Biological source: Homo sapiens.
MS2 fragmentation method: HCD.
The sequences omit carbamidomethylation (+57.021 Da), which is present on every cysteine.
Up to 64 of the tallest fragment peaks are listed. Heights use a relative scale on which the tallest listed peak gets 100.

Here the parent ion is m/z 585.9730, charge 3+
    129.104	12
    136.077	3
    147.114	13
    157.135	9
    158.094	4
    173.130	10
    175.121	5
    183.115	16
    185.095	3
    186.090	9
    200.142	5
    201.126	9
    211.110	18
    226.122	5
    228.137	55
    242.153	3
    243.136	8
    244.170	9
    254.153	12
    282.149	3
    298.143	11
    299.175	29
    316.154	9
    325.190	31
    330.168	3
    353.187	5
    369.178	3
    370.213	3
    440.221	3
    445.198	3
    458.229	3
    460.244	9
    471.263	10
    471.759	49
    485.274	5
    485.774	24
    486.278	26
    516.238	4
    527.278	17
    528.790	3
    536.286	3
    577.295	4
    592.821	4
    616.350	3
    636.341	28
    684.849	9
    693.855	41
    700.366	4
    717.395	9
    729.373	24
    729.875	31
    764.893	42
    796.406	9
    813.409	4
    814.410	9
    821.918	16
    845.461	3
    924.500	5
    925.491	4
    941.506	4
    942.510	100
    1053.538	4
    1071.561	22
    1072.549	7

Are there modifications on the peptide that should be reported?
No modifications to list.

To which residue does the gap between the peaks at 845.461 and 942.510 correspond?
A difference of 97.049 is observed; it matches proline (P), residue mass 97.053.

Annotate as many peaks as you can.
y1	147.114
y4	460.244
y5	616.350
y6	717.395
y7	845.461
y8	942.510
y8^2	471.759
y9	1071.561
y9^2	536.286
y10^2	592.821
y11^2	636.341
y12^2	693.855
y13^2	729.373
y14^2	764.893
y15^2	821.918
b2	228.137
b3	299.175
b4	370.213
b8	814.410
y1-18	129.104
y6-17	700.366
y8-18	924.500
y8-17	925.491
y9-18	1053.538
y9-18^2	527.278
y12-18^2	684.849
y15-17^2	813.409
b2-17	211.110
b3-17	282.149
b4-17	353.187
a2	200.142
internal NA-28	158.094
internal SL-28	173.130
internal SL-18	183.115
internal NA	186.090
internal SL	201.126
internal PQ	226.122
internal LE	243.136
internal DSL-18	298.143
internal DSL	316.154
internal SLE	330.168
internal DSLE	445.198
y13^2 M+1	729.875

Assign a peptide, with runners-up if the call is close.
- LNAADSLEPQTRPTDK | secure, 99%

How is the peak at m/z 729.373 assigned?
The peak at m/z 729.373 is assigned to y13^2, which represents the last 13 residues (ADSLEPQTRPTDK), charge 2+.